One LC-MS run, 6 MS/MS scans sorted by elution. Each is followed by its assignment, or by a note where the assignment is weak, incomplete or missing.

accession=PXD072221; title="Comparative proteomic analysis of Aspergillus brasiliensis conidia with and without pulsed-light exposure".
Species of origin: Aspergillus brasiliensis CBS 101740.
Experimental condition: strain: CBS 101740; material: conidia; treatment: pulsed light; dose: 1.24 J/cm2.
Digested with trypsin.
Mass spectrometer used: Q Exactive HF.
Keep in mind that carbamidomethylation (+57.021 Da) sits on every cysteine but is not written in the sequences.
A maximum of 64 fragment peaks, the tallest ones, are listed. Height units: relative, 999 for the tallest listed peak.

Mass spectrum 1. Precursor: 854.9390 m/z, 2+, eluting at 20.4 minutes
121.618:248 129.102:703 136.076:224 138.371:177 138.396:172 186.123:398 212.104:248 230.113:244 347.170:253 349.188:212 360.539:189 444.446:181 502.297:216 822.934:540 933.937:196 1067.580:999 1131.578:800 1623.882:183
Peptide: GATYGKPTNM(ox)GINQLK - 60%
Peaks accounted for: 129.102 is y1-H2O | 136.076 is Y immonium | 212.104 is b3-H2O | 230.113 is b3 | 349.188 is YGK internal | 502.297 is y4 | 822.934 is precursor-CH4SO 2+ | 1067.580 is y10-CH4SO | 1131.578 is y10

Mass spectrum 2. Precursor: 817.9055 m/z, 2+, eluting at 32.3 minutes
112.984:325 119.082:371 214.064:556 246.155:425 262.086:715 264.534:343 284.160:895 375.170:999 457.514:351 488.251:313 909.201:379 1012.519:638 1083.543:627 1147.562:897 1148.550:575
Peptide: TCLIANTSNM(ox)PVAAR - 90%
Formula: C66H115N21O23S2
Precursor mass error: +3.0 ppm
Bonds covered: 4 of 14
From protein: V-type proton ATPase catalytic subunit A (ASPBRDRAFT_116868, A0A1L9UVR8)
Location: 303-317
Species: Aspergillus brasiliensis
Peaks accounted for: 246.155 is y2 | 262.086 is b2 | 375.170 is b3 | 488.251 is b4 | 1012.519 is y10-CH4SO | 1147.562 is y11

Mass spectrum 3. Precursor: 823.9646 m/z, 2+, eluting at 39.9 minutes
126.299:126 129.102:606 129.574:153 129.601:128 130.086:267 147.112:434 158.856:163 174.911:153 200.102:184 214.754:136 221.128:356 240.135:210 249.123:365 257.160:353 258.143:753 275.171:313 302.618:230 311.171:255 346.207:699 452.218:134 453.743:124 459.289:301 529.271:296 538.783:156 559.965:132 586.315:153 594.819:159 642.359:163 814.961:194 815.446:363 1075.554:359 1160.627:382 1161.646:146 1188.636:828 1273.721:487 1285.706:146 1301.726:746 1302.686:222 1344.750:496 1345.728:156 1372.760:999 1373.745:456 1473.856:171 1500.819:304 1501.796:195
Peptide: TFLGNRPTTSILAQK - 99%
Formula: C73H123N21O22
Precursor mass error: -0.3 ppm
Bonds covered: 7 of 14
From protein: Glucose-6-phosphate isomerase (ASPBRDRAFT_43188, A0A1L9UJF7)
Location: 464-478
Species: Aspergillus brasiliensis
Peaks accounted for: 129.102 is y1-H2O | 130.086 is y1-NH3 | 147.112 is y1 | 200.102 is AQ internal | 221.128 is a2 | 249.123 is b2 | 257.160 is y2-H2O | 258.143 is y2-NH3 | 275.171 is y2 | 346.207 is y3 | 459.289 is y4 | 529.271 is b10-H2O 2+ | 586.315 is b11-NH3 2+ | 594.819 is b11 2+ | 642.359 is b12-H2O 2+ | 814.961 is precursor-H2O 2+ | 815.446 is precursor-NH3 2+ | 1075.554 is b10 | 1188.636 is b11 | 1273.721 is a12 | 1285.706 is y12 | 1301.726 is b12 | 1372.760 is b13 | 1500.819 is b14

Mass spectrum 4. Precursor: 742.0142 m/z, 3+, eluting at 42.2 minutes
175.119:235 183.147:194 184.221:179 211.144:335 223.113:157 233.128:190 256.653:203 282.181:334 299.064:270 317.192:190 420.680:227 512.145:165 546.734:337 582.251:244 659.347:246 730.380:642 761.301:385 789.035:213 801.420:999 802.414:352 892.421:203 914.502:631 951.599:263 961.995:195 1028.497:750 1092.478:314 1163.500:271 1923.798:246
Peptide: ADRDESSPYAAM(ox)LAAQDVAAR - 90%
Formula: C91H146N28O35S
Precursor mass error: -0.8 ppm
Bonds covered: 9 of 20
From protein: 40S ribosomal protein S14 (ASPBRDRAFT_38605, A0A1L9UWW5)
Location: 18-38
Species: Aspergillus brasiliensis
Peaks accounted for: 175.119 is y1 | 317.192 is y3 | 420.680 is b8-H2O 2+ | 546.734 is b10 2+ | 582.251 is b11 2+ | 659.347 is y6 | 730.380 is y7 | 761.301 is b7 | 801.420 is y8 | 914.502 is y9 | 1163.500 is b11

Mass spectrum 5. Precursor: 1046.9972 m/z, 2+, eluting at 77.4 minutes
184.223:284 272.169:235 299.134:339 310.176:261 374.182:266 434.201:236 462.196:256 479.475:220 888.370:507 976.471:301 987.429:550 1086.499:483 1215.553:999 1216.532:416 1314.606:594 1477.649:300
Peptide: GLFPSNYVEVVEDDEQPR - 90%
Formula: C92H137N23O33
Precursor mass error: +2.4 ppm
Bonds covered: 7 of 17
From protein: Actin binding protein (ASPBRDRAFT_49283, A0A1L9U2R1)
Location: 671-688
Species: Aspergillus brasiliensis
Peaks accounted for: 272.169 is y2 | 299.134 is PSN internal | 462.196 is PSNY internal | 888.370 is y7 | 987.429 is y8 | 1086.499 is y9 | 1215.553 is y10 | 1314.606 is y11 | 1477.649 is y12

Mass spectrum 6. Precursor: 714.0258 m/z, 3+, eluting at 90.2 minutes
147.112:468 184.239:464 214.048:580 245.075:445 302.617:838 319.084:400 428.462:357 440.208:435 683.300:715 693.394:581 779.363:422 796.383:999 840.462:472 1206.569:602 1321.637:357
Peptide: NPDLENLLFDEFFNTAIK - 90%
Formula: C99H146N22O31
Precursor mass error: +1.5 ppm
Bonds covered: 6 of 17
From protein: 6-phosphogluconate dehydrogenase, decarboxylating (ASPBRDRAFT_70964, A0A1L9V0W5)
Location: 401-418
Species: Aspergillus brasiliensis
Peaks accounted for: 147.112 is y1 | 245.075 is DE internal | 440.208 is b4 | 683.300 is b6 | 693.394 is y6 | 779.363 is b7-NH3 | 796.383 is b7 | 840.462 is y7